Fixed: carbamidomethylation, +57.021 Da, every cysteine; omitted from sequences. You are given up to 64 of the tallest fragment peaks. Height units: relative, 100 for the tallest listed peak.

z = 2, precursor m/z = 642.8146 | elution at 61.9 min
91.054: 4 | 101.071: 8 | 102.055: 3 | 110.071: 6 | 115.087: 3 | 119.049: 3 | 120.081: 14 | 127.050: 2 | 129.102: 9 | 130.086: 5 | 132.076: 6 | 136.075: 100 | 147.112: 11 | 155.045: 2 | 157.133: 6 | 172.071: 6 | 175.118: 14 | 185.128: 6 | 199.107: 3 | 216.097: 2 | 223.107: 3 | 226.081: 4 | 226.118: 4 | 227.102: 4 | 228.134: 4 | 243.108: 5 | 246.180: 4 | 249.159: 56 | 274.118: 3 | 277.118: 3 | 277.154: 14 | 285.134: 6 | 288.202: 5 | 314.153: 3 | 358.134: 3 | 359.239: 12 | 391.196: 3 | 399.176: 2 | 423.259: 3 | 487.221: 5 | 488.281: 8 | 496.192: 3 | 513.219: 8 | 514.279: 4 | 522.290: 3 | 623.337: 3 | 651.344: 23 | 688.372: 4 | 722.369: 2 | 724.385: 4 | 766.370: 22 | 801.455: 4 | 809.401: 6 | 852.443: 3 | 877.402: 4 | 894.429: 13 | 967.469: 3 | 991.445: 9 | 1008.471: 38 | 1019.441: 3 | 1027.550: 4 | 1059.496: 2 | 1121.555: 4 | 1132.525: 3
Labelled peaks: [(101.071, "Imm-Q"), (102.055, "Imm-E"), (136.075, "Imm-Y"), (157.133, "internal AL-CO"), (175.118, "y1"), (185.128, "internal AL"), (228.134, "internal LN"), (243.108, "internal NQ"), (249.159, "a2"), (277.154, "b2"), (288.202, "y2"), (358.134, "internal NQD"), (359.239, "y3"), (391.196, "b3"), (488.281, "y4"), (651.344, "y5"), (766.370, "y6"), (877.402, "y7-NH3"), (894.429, "y7"), (991.445, "y8-NH3"), (1008.471, "y8"), (1121.555, "y9")]
Peptide candidates:
- YLNQDYEALR, 99%
Modified residues: none
Monoisotopic mass: 1283.6146 Da
Error: +0.0 ppm
Bond coverage: 9 of 9
Neutral mass: 1283.615 Da
Stretches of unproven order: none
Probable second peptide in the scan: GNFDQTAEYIK (2+), giving y1 147.112, b2 172.071, y3 423.259, y5 623.337, y6 724.385, y7 852.443, y8 967.469

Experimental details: Source organism: Sparus aurata. Conditions of this sample: material: skin mucus; treatment: hypoxia. The digestion used trypsin. Mass spectrometer used: Q Exactive.